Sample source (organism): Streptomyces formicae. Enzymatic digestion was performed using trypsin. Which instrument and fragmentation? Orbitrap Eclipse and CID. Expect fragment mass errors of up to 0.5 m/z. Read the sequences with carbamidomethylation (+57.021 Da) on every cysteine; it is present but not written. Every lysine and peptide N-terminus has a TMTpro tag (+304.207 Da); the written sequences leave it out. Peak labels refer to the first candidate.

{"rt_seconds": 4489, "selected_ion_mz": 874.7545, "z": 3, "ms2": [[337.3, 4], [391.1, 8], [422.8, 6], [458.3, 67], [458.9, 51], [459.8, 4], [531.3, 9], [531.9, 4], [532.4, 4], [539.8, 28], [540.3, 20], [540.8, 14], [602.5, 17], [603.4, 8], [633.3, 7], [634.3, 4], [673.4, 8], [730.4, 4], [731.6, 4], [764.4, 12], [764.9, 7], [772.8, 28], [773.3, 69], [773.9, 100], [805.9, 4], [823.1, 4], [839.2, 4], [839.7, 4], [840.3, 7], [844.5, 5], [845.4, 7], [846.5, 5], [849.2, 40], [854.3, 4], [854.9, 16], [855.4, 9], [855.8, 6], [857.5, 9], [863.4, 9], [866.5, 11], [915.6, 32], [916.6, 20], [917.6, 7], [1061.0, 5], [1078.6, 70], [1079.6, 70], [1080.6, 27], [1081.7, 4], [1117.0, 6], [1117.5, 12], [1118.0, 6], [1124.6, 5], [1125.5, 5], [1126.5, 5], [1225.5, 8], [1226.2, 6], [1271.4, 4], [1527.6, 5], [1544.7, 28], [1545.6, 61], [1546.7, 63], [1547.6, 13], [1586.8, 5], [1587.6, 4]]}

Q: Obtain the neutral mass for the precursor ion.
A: Applying (m/z − 1.00728) × 3 yields 2621.242 Da.

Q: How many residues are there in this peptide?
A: Peptide length = 20 residues.

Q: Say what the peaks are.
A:
y3+	391.1
b7++	458.3
b2+	531.3
b8++	539.8
b3+	602.5
b3+ M+1	603.4
y5+	633.3
b4+	673.4
b5+	730.4
y12++	772.8
b6+	844.5
y13++	854.3
y7+	863.4
b7+	915.6
b7+ M+1	916.6
b8+	1078.6
y9+	1124.6
y12-NH3+	1527.6
y12+	1544.7

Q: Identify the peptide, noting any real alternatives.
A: LIAAGNAYPCYCTTEELDTR
Match probability: 99%

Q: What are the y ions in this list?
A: y3, y5, y7, y9, y12 and y13.